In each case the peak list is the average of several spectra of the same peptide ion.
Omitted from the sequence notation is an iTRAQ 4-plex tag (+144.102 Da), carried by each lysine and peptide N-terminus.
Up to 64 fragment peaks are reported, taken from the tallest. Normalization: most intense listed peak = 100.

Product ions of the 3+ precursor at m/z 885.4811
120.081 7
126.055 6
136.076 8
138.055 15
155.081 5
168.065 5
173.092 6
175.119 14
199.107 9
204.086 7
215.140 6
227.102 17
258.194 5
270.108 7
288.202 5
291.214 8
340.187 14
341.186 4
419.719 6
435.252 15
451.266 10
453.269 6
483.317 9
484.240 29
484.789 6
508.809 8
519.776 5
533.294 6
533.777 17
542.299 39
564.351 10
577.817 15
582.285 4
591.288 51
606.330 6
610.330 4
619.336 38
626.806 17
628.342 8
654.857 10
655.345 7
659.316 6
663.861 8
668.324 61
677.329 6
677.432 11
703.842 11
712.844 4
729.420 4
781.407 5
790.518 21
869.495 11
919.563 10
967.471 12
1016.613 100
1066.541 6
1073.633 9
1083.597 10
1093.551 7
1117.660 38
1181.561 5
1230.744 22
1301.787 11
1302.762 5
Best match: RLS[Phospho]SLGEVDATALTPELLLYIR
P(correct): 65%
Competing matches: RLSS[Phospho]LGEVDATALTPELLLYIR, probability 30%
Positional isomers that this scan does not fully resolve.
From protein: Sec1 family domain-containing protein 2 (Scfd2, Q8BTY8) | Residues: 196-217 | Protein's organism: Mus musculus
Matched peaks (first sequence): 175.119 [y1], 288.202 [y2], 451.266 [y3], 564.351 [y4], 677.432 [y5], 790.518 [y6], 919.563 [y7], 1016.613 [y8], 508.809 [y8++], 1117.660 [y9], 1230.744 [y10], 1301.787 [y11], 668.324 [b4], 781.407 [b5], 419.719 [b6++], 967.471 [b7], 484.240 [b7++], 1066.541 [b8], 533.777 [b8++], 1181.561 [b9], 591.288 [b9++], 626.806 [b10++], 677.329 [b11++], 712.844 [b12++], 483.317 [b3-H3PO4], 869.495 [b7-H3PO4], 435.252 [b7-H3PO4++], 484.789 [b8-H3PO4++], 1083.597 [b9-H3PO4], 542.299 [b9-H3PO4++], 582.285 [b9-H2O++], 577.817 [b10-H3PO4++], 628.342 [b11-H3PO4++], 663.861 [b12-H3PO4++], 703.842 [b12-H2O++], 155.081 [AT-H2O internal], 173.092 [AT internal], 199.107 [TP internal], 215.140 [LT internal], 227.102 [PE internal], 340.187 [PEL internal], 453.269 [PELL internal], 729.420 [PELLLY internal], 136.076 [imm Y], 341.186 [PEL internal M+1]

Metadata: The sample was prepared from Mus musculus. Dissociation method: HCD.